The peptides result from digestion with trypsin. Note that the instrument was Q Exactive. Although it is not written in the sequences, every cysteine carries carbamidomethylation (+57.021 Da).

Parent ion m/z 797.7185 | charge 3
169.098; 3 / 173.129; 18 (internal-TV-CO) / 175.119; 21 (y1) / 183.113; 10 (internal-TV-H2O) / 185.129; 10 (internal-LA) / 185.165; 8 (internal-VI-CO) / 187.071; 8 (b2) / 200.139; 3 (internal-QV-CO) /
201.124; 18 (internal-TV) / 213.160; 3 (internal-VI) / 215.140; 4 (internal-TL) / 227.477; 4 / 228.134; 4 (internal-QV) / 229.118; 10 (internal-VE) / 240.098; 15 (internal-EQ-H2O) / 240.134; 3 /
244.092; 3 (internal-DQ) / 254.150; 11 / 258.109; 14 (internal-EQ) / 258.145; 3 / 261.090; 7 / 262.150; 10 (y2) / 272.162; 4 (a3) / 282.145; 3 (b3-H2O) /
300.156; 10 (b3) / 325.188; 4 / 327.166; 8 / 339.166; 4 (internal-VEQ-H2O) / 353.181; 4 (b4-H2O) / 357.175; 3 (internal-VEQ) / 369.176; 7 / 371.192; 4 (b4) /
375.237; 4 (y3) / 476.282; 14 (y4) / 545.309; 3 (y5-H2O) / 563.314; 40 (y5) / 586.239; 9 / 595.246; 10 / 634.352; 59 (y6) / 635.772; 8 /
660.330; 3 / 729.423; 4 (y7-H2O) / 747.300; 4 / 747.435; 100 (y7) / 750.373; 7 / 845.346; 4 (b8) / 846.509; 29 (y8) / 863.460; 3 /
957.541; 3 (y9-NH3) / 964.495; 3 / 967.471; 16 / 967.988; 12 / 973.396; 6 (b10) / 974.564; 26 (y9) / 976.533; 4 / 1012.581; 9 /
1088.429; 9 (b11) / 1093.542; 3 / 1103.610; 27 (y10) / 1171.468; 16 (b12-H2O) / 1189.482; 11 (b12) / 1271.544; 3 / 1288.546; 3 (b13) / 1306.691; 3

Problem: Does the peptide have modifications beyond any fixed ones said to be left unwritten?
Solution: Modifications to report: none.

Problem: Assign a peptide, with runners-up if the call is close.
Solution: {"EGLACADQGADTVEQVIASTLSR": 0.99}